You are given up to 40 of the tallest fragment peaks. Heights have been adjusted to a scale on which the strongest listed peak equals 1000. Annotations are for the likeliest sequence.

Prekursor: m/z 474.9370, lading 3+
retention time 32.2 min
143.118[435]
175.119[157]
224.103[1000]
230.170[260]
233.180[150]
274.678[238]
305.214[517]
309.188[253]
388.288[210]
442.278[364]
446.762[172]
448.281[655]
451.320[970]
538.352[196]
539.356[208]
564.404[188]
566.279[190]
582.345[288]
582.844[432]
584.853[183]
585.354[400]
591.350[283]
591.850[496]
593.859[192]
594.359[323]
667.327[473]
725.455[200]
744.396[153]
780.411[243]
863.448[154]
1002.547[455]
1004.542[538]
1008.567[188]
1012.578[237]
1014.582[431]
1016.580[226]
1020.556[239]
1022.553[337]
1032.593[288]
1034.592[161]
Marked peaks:
ion	m/z
y1	451.320
y2	564.404
b2++	274.678
b3-H3PO4++	309.188
prec-H3PO4+++	442.278
intact tag	305.214
Proposed peptide: (+304.21)-SRS(+79.97)GSIK(+304.21) - 75%; (+304.21)-SRSGS(+79.97)IK(+304.21) - 15%; (+304.21)-S(+79.97)RSGSIK(+304.21) - 10%
The peaks do not settle the modification site.
Species: Homo sapiens
Neutral mass: 1421.789 Da

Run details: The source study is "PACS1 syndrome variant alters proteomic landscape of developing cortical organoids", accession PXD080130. Source organism: Homo sapiens. Organoids were sonicated and digested with trypsin on S-Traps, then labelled in five TMTpro 16-plexes with a pooled reference channel. Peptides were split for high-pH reverse-phase fractionation (8 fractions) and Fe-NTA phosphopeptide enrichment (5 fractions), then analysed on an Orbitrap Fusion Lumos. Conditions of this sample: material: cortical organoids. The digestion used trypsin. For these measurements the instrument was Orbitrap Fusion Lumos and fragmentation was done by HCD.